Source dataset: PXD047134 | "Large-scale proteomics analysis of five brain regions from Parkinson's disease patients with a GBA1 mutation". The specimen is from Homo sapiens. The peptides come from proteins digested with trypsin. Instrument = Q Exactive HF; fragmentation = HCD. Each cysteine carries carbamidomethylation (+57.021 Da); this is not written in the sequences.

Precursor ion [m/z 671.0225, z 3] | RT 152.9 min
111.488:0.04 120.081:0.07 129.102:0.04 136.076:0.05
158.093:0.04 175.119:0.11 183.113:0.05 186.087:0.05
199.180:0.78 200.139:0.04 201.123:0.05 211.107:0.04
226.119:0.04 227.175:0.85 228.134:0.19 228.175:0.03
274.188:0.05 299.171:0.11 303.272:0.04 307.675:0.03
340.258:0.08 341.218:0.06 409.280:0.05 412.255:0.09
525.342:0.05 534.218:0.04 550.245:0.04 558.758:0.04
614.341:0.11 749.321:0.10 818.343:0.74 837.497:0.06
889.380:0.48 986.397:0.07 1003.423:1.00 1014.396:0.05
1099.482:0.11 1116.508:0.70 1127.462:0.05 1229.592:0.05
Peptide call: DLELAVPGTYDPNQPIIR (weak, 60%)
Peak identities:
y1+	175.12
y7+	837.50
a2+	201.12
imm. Y	136.08
y1-NH3+	158.09
b2-H2O+	211.11